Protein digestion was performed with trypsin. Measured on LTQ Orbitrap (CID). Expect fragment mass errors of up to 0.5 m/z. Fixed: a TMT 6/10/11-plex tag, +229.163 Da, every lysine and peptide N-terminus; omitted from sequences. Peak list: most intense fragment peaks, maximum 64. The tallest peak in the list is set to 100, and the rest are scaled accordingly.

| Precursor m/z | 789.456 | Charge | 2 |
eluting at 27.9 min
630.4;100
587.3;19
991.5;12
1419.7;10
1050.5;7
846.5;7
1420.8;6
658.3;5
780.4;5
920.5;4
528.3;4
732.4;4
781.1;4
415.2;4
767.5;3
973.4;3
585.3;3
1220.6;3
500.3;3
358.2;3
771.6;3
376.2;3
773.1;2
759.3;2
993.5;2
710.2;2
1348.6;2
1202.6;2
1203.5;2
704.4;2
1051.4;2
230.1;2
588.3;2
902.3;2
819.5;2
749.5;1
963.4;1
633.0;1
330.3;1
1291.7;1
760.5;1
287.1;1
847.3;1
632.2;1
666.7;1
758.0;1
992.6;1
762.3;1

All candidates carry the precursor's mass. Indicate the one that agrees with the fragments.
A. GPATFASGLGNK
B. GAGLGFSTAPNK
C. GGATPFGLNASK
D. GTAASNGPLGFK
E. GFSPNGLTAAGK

GAGLGFSTAPNK, choice B. For the b and y ions, the match counts are 4 for A, 19 for B, 6 for C, 5 for D and 7 for E.

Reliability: 0.99
What each peak is: {"y1": 376.2, "b3": 415.2, "a4": 500.3, "b4": 528.3, "b5": 585.3, "y3": 587.3, "y3 M+1": 588.3, "y4": 658.3, "b6": 732.4, "y5": 759.3, "y5 M+1": 760.5, "p-H2O++": 780.4, "y6": 846.5, "y6 M+1": 847.3, "b8": 920.5, "b9-H2O": 973.4, "b9": 991.5, "b9 M+1": 992.6, "y7": 993.5, "y8": 1050.5, "y8 M+1": 1051.4, "y10": 1220.6}